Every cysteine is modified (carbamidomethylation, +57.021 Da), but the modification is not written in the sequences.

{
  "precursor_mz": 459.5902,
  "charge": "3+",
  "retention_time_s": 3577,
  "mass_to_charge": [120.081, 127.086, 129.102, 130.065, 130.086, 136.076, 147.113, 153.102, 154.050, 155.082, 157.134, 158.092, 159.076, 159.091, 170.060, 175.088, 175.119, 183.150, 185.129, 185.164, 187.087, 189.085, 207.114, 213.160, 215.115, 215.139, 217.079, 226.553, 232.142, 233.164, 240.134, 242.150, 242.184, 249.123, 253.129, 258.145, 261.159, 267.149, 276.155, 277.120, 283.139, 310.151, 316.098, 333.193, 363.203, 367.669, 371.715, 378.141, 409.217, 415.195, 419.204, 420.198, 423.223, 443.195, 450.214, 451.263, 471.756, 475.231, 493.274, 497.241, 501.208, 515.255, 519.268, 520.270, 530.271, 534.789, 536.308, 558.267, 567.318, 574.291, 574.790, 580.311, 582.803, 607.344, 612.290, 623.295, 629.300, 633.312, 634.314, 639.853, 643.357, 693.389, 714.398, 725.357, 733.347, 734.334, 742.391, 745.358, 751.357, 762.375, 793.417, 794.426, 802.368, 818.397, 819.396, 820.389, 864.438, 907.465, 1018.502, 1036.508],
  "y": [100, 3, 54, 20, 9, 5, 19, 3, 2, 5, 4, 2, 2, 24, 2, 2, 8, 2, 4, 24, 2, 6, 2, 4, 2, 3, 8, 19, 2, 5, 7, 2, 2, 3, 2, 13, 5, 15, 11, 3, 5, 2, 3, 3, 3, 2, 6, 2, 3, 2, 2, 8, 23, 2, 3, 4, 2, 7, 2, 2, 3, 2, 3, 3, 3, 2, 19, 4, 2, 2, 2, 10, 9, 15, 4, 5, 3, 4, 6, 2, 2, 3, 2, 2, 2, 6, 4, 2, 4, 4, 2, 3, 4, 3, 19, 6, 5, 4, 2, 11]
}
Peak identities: 147.113 y(1), 276.155 y(2), 423.223 y(3), 536.308 y(4), 607.344 y(5), 793.417 y(6), 907.465 y(7), 1036.508 y(8), 582.803 y(9)²⁺, 213.160 b(2), 129.102 y(1)-H2O, 130.086 y(1)-NH3, 258.145 y(2)-H2O, 1018.502 y(8)-H2O, 574.291 y(9)-NH3²⁺, 567.318 b(5)-NH3, 185.164 a(2), 157.134 AI-CO internal, 185.129 AI internal, 233.164 IF-CO internal, 242.184 IK internal, 249.123 FE-CO internal, 261.159 IF internal, 277.120 FE internal, 501.208 ENWA internal, 558.267 KENW internal, 120.081 immonium F, 159.091 immonium W, 574.790 y(9)-NH3²⁺ M+1
Proposed sequence: VIKENWAIFEK
Conf.: secure, 99%
Chemical formula: C66H101N15O17
Calculated monoisotopic mass: 1375.7500 Da
Precursor error: -0.9 ppm
Bonds covered: 9 of 10
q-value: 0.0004
Protein's organism: Fervidobacterium pennivorans
Measured neutral mass: 1375.749 Da
Order not shown by the fragments: V1-I2

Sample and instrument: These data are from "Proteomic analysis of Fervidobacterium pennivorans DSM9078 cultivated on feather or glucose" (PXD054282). The sample was obtained from Fervidobacterium pennivorans DSM 9078. Recorded for this sample: strain: DSM 9078; genome: CP003260. The sample was digested using trypsin. Mass spectrometer used: Orbitrap Exploris 480.